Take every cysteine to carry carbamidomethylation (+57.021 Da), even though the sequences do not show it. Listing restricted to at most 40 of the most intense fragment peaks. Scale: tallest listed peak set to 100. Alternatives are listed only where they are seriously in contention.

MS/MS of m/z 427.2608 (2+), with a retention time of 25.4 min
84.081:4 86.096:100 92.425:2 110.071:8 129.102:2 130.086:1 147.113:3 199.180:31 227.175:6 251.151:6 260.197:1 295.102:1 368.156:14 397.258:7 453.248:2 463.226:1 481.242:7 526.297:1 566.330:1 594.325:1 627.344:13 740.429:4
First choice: LLTEHLK [secure, 99%]
Precursor error: +0.2 ppm; Backbone bonds with an ion: 6 of 6; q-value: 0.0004; Protein: Small ribosomal subunit protein uS15 (rpsO, P56022); Location: 38-44; Species: Helicobacter pylori; Precursor neutral mass: 852.507 Da; Residues the ladder does not order: none
Marked peaks:
86.096 → immonium L/I
199.180 → a(2)
368.156 → internal-TEH
627.344 → y(5)
110.071 → immonium H
481.242 → internal-LTEH
397.258 → y(3)
251.151 → internal-HL
227.175 → b(2)
84.081 → immonium K-NH3
740.429 → y(6)
147.113 → y(1)
129.102 → y(1)-H2O
130.086 → y(1)-NH3
260.197 → y(2)
526.297 → y(4)
594.325 → b(5)
566.330 → a(5)

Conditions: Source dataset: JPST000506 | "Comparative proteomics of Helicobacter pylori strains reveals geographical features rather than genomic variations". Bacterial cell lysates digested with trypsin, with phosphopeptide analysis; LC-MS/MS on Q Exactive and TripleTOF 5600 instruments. Experimental condition: organism: Helicobacter pylori. Enzyme: trypsin.